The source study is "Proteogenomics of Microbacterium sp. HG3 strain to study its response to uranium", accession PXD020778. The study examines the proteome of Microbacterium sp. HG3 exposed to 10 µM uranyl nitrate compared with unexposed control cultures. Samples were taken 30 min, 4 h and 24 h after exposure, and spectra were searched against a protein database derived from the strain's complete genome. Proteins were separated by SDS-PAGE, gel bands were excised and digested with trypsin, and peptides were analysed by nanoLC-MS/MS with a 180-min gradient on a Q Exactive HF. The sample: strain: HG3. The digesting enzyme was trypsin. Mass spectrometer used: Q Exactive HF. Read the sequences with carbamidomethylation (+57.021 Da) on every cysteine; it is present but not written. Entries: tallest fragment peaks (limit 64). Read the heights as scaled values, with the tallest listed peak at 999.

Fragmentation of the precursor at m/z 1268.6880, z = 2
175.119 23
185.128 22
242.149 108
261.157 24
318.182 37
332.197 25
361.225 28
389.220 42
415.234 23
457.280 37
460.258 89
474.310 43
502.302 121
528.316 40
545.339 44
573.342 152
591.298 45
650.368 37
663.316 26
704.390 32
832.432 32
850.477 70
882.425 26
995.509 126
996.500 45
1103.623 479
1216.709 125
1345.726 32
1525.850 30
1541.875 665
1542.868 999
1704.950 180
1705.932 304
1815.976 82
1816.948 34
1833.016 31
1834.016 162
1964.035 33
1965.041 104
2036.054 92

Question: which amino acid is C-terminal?
It is arginine (R).

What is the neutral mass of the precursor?
2535.361 Da, calculated as (m/z − 1.00728) × 2.

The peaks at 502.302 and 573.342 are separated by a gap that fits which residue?
The separation is 71.040, consistent with alanine (A) at residue mass 71.037.

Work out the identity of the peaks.
175.119 is y1 | 185.128 is int LA | 242.149 is b3 | 318.182 is int GLF | 332.197 is int FLA | 361.225 is a4 | 389.220 is b4 | 474.310 is a5 | 502.302 is b5 | 573.342 is b6 | 650.368 is y5 | 704.390 is b7 | 832.432 is b8 | 850.477 is y7 | 995.509 is b9 | 1103.623 is y10 | 1216.709 is y11 | 1345.726 is y12 | 1541.875 is y14 | 1542.868 is y14+i | 1704.950 is y15 | 1815.976 is y16-NH3 | 1833.016 is y16 | 1964.035 is y17

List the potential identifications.
AGLFLAMQYPVEIPGVTVTNFLR
P(correct): 0.99
Other candidates: none